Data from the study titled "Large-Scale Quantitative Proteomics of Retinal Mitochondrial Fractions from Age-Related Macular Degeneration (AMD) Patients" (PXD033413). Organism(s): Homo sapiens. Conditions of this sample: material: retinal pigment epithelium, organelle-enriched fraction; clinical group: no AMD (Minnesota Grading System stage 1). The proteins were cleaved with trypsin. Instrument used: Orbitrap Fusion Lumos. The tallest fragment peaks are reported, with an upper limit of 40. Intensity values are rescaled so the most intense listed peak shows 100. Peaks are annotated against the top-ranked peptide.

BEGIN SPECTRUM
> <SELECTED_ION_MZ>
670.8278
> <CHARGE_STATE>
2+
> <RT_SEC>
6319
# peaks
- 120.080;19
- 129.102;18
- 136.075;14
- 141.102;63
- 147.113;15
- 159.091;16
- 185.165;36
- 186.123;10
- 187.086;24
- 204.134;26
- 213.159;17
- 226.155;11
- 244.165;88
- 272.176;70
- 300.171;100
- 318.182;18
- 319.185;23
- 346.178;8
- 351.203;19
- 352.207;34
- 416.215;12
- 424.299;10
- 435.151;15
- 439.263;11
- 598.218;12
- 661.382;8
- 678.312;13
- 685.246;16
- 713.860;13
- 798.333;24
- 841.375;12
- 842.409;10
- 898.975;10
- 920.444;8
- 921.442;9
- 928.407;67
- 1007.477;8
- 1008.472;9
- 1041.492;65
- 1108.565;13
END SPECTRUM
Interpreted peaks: 300.17 -> b2, 244.17 -> y2, 272.18 -> a2, 928.41 -> y8, 1041.49 -> y9, 120.08 -> imm. F, 129.10 -> y1-H2O, 159.09 -> imm. W, 147.11 -> y1, 435.15 -> internal-FDGD, 136.08 -> imm. Y, 678.31 -> y6, 416.22 -> y4, 841.38 -> y7, 226.16 -> y2-H2O
Suggested sequence: LWISYFDGDPK, confident
Modifications: none
Elemental formula: C65H89N13O18
Theoretical neutral mass: 1339.6449 Da
Matched intensity: 55%
Bond coverage: 7 of 10
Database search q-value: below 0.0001
Protein: Alanine--tRNA ligase, mitochondrial (AARS2, Q5JTZ9)
Residues: 167-177
Taxon: Homo sapiens
Stretches of unproven order: L1-W2, F6-D7, G8-D9